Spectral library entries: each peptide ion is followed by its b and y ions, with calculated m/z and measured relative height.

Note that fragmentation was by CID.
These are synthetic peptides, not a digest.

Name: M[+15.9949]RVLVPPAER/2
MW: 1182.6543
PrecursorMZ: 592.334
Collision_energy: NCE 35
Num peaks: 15
175.12 19 y1
304.16 13 y2
356.71 2 b6(2+)
375.20 2 y3
403.21 4 b3
472.25 4 y4
516.30 8 b4
518.82 4 y9(2+)
569.30 100 y5
615.36 60 b5
668.37 15 y6
712.42 2 b6
781.46 27 y7
880.53 65 y8
1009.55 43 b9

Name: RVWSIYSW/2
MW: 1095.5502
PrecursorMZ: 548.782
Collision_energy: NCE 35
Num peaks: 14
205.10 43 y1
256.18 4 b2
292.13 73 y2
403.22 3 b6(2+)
442.26 13 b3
446.74 13 b7(2+)
455.19 76 y3
529.29 8 b4
568.28 4 y4
642.37 100 b5
655.31 8 y5
805.44 97 b6
841.39 5 y6
892.47 86 b7

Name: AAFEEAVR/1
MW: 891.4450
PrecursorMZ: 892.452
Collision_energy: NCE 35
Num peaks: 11
274.19 2 y2
290.15 3 b3
345.22 46 y3
419.19 5 b4
474.27 100 y4
548.24 23 b5
603.31 13 y5
619.27 55 b6
718.34 25 b7
750.38 22 y6
821.42 10 y7

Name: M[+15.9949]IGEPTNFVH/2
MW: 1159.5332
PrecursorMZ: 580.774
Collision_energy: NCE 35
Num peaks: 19
255.15 5 y2
261.13 26 b2
318.15 8 b3
357.68 6 y6(2+)
402.21 4 y3
422.20 3 y7(2+)
447.19 52 b4
507.26 2 y9(2+)
516.26 9 y4
544.24 7 b5
617.30 3 y5
645.29 2 b6
714.36 100 y6
759.33 2 b7
843.40 9 y7
900.42 61 y8
906.40 4 b8
1005.47 29 b9
1013.51 1 y9

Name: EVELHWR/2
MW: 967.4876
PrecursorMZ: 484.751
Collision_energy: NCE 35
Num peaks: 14
175.12 11 y1
229.12 13 b2
306.17 17 y4(2+)
358.16 16 b3
361.20 100 y2
370.70 36 y5(2+)
420.23 23 y6(2+)
471.24 4 b4
498.26 80 y3
608.30 16 b5
611.34 41 y4
740.38 65 y5
794.38 6 b6
839.45 1 y6

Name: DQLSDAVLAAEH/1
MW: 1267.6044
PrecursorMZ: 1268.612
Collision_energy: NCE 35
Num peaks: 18
356.16 1 y3
357.18 3 b3
427.19 67 y4
444.21 12 b4
540.28 91 y5
559.24 20 b5
630.27 22 b6
639.35 16 y6
710.38 99 y7
729.34 48 b7
825.41 68 y8
842.43 45 b8
912.44 39 y9
913.46 100 b9
984.50 57 b10
1025.53 52 y10
1113.54 19 b11
1153.58 14 y11

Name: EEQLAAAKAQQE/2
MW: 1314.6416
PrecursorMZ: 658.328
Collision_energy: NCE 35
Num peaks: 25
259.09 12 b2
276.12 16 y2
387.15 15 b3
404.18 9 y3
456.74 9 b9(2+)
465.26 3 y9(2+)
475.21 15 y4
500.24 16 b4
520.77 12 b10(2+)
529.29 15 y10(2+)
571.27 40 b5
584.80 50 b11(2+)
593.81 9 y11(2+)
603.31 73 y5
642.31 42 b6
674.35 86 y6
713.35 45 b7
745.38 100 y7
816.42 59 y8
841.44 15 b8
912.48 17 b9
929.51 15 y9
1040.54 55 b10
1057.56 2 y10
1168.60 3 b11

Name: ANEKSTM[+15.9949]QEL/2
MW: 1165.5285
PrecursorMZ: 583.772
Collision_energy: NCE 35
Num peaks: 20
186.09 3 b2
261.14 2 y2
315.13 7 b3
389.20 10 y3
426.71 3 y7(2+)
443.22 7 b4
453.70 8 b8(2+)
491.23 2 y8(2+)
518.22 100 b9(2+)
530.26 5 b5
536.24 6 y4
548.25 3 y9(2+)
631.30 5 b6
637.29 3 y5
724.32 10 y6
778.34 22 b7
852.41 8 y7
906.40 14 b8
981.46 6 y8
1035.44 4 b9